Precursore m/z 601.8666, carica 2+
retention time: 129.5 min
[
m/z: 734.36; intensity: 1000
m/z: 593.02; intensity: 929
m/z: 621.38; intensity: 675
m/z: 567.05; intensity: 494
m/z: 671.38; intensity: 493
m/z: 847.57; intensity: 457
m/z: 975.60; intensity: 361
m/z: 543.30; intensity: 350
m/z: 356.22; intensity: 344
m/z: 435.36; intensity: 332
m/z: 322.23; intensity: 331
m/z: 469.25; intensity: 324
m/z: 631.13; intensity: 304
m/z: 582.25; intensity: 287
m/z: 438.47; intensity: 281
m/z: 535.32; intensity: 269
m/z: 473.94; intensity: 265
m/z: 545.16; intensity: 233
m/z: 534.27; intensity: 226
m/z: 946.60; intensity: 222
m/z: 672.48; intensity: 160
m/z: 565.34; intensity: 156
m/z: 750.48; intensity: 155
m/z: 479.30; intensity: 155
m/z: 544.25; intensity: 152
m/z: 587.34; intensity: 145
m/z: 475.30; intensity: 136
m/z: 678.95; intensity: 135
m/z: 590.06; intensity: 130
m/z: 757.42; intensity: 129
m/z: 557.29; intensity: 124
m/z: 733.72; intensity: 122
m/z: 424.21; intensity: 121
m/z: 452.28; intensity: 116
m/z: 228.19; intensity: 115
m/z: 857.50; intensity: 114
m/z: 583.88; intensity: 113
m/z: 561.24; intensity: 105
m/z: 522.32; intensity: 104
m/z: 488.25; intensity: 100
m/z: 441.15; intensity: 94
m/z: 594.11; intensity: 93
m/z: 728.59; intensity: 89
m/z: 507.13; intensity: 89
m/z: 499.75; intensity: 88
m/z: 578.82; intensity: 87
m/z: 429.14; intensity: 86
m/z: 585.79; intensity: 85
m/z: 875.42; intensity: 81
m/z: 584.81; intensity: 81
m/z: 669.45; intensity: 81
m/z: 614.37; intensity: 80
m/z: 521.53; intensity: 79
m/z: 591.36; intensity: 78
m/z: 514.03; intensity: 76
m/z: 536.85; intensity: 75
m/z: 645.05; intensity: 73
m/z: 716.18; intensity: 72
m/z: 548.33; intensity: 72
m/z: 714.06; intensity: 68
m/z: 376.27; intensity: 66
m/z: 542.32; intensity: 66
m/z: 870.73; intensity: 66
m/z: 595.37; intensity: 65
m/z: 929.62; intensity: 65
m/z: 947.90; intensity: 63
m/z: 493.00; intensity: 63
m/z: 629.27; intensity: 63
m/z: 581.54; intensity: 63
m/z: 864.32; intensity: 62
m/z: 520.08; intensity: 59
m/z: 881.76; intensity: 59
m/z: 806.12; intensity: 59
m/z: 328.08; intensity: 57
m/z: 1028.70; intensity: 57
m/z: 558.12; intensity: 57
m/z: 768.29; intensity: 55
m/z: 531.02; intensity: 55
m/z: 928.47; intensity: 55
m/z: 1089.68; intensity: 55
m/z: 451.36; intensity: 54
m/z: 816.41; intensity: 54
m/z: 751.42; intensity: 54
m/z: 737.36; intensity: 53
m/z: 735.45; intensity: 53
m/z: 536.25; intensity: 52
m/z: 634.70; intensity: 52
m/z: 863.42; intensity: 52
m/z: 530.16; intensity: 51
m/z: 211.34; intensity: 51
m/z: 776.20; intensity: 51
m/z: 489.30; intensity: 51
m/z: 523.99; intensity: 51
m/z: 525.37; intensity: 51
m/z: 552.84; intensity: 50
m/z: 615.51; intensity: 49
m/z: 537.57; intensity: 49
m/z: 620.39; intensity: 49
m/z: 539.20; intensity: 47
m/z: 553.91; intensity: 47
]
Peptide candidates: {"INQILSVLFR": "confident, 99%"}
Mass error: +0.3 ppm
Intensity explained: 43%
Bonds covered: 9 of 9
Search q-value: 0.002
Source protein: NAD-dependent epimerase/dehydratase family protein (PAPYR_2414, A0ABQ8USP5)
Residues: 5784-5793
Neutral mass: 1201.719 Da
Ions assigned:
- y2, 322.23
- y3, 435.36
- y4, 534.27
- y5, 621.38
- y6, 734.36
- y7, 847.57
- y7^2+, 424.21
- y8, 975.60
- y8^2+, 488.25
- y9, 1089.68
- b2, 228.19
- b3, 356.22
- b4, 469.25
- b5, 582.25
- b6, 669.45
- b9, 1028.70
- b4-H2O, 451.36
- b4-NH3, 452.28
- b5-NH3, 565.34
- b7-H2O, 750.48
- precursor-H2O^2+, 593.02
- y6 M+1, 735.45

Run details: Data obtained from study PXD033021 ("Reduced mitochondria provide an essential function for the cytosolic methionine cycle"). The sample derives from Paratrimastix pyriformis. The sample: material: cells; tmt channels: differential centrifugation subcellular fractions (LOPIT). The proteins had been digested by trypsin. Instrument: Orbitrap Fusion, CID. Fragment masses are of low resolution, good to about 0.5 m/z.